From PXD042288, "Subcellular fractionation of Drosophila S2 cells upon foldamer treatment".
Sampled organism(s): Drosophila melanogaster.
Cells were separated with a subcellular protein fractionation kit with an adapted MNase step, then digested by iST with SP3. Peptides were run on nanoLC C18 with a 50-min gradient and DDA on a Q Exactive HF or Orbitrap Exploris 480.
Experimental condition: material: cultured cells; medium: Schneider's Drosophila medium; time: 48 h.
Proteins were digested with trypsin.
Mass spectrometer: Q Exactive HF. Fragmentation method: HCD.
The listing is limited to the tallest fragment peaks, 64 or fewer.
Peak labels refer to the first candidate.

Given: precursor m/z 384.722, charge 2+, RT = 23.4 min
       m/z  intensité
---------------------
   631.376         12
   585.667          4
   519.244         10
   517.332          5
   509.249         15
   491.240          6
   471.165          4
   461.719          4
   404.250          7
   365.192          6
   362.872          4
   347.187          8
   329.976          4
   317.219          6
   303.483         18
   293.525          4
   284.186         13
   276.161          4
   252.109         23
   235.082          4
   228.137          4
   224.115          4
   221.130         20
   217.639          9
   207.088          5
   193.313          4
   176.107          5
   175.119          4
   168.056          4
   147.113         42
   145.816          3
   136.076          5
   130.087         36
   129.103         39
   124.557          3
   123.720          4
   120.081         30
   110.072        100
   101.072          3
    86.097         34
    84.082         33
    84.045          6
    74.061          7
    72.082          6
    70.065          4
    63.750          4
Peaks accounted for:
  84.082 Imm-K-17
  86.097 Imm-L/I
  110.072 Imm-H
  129.103 y1-18
  130.087 y1-17
  147.113 y1
  224.115 a2
  235.082 b2-17
  252.109 b2
  317.219 y3
  347.187 b3-18
  365.192 b3
  404.250 y4
  491.240 b5-18
  509.249 b5
  517.332 y5
  631.376 y6
Ranking:
- HNLSGLK (99%)
Theoretical neutral mass: 767.4290 Da
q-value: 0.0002
Organism: Drosophila melanogaster
Stretches of unproven order: none